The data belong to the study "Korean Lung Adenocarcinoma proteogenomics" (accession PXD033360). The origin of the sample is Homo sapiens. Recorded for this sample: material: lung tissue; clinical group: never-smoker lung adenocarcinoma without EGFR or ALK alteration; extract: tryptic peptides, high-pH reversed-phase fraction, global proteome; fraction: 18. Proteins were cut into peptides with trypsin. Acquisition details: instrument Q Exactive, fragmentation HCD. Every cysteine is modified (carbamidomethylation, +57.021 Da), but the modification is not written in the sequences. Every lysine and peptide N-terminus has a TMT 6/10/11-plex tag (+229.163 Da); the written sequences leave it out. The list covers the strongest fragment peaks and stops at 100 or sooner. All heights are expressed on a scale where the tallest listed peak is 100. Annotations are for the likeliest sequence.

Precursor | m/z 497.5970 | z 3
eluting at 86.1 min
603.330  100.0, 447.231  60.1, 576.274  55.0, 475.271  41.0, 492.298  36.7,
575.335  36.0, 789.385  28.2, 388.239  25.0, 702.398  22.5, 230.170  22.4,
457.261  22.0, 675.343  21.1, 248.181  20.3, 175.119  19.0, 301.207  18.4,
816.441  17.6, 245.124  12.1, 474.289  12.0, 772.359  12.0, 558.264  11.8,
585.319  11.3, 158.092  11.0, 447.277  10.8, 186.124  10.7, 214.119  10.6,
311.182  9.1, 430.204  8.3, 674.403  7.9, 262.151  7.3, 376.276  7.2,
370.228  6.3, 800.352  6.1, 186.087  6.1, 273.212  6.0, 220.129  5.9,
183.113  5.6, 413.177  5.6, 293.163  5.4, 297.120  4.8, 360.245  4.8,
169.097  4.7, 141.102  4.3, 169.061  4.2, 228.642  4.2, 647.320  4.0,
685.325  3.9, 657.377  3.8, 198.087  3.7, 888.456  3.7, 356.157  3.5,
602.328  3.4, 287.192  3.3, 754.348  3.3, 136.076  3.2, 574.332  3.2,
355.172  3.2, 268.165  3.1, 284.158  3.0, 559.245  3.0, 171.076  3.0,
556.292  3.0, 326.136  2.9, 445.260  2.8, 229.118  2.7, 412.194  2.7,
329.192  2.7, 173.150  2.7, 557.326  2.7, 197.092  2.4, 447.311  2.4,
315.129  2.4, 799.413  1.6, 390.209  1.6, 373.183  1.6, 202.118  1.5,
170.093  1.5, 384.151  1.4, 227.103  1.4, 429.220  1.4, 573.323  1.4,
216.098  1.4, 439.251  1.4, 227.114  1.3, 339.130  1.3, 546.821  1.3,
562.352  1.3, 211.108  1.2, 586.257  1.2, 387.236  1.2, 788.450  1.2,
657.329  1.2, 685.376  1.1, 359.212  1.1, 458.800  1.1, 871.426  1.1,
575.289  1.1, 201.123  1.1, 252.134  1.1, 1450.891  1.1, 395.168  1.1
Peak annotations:
175.12 → y1
262.15 → y2
390.21 → y3
447.23 → y4
576.27 → y5
675.34 → y6
789.39 → y7
888.46 → y8
301.21 → b1
388.24 → b2
475.27 → b3
603.33 → b4
702.40 → b5
816.44 → b6
158.09 → y1-NH3
245.12 → y2-NH3
373.18 → y3-NH3
429.22 → y4-H2O
430.20 → y4-NH3
558.26 → y5-H2O
559.25 → y5-NH3
657.33 → y6-H2O
772.36 → y7-NH3
871.43 → y8-NH3
370.23 → b2-H2O
457.26 → b3-H2O
585.32 → b4-H2O
685.38 → b5-NH3
799.41 → b6-NH3
273.21 → a1
360.25 → a2
447.28 → a3
575.34 → a4
674.40 → a5
788.45 → a6
186.09 → int(GQ)
186.12 → int(VN-CO)
198.09 → int(SQ-H2O)
201.12 → int(VE-CO)
211.11 → int(VE-H2O)
214.12 → int(VN)
216.10 → int(SQ)
229.12 → int(VE)
297.12 → int(EGQ-H2O)
315.13 → int(EGQ)
230.17 → tag ion
Peptide matches: {"ASSQVNVEGQSR": "high, 99%"}
Modifications: only the fixed ones
Molecular formula: C57[13C]4H104N19[15N]O23
Error: +0.3 ppm
Intensity explained: 75%
Source protein: Regulator of G-protein signaling 10 (RGS10, O43665)
Organism: Homo sapiens
Neutral mass: 1489.769 Da
Stretches of unproven order: none